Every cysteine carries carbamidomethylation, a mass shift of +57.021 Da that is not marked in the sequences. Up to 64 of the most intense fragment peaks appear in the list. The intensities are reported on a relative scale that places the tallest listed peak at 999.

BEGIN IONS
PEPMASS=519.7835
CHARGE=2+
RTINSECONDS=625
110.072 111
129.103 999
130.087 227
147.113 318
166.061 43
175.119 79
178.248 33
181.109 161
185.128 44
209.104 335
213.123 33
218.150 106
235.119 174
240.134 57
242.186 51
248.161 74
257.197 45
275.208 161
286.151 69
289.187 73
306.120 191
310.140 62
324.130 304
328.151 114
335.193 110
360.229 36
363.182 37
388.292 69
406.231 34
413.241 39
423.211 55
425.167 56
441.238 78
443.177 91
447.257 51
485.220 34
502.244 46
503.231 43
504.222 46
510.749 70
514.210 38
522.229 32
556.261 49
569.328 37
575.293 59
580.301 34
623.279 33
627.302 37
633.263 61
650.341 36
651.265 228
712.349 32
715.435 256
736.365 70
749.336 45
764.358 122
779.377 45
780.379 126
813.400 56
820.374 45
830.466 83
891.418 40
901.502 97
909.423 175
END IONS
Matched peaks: y1 +K (147.113), y2 +K (275.208), y3 +I (388.292), y6 +PTE (715.435), y7 +D (830.466), y8 +A (901.502), b2 +HA (209.104), b3 +D (324.130), b5 +PT (522.229), b7 +EI (764.358), y1-H2O (129.103), y1-NH3 (130.087), y2-H2O (257.197), b3-H2O (306.120), b5-H2O (504.222), b6-H2O (633.263), a2 (181.109), a7 (736.365), internal IK (242.186), internal PTE-H2O (310.140), internal PTE (328.151), internal PTEI (441.238), internal DPTE (443.177), internal PTEIK (569.328), imm. H (110.072)
Top candidate: HADPTEIKK
How sure: near certain, 99%
Lower-ranked matches: none
Modified residues: none; Elemental formula: C45H75N13O15; Calculated mass: 1037.5506 Da; Intensity explained: 62%; Bond coverage: 7 of 8; Measured neutral mass: 1037.552 Da; Residues whose order the peaks leave open: P4-T5

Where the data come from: The material is from Moorella thermoacetica ATCC 39073. Enzymatic digestion was performed using trypsin. Instrument = Orbitrap Fusion Lumos; fragmentation = HCD.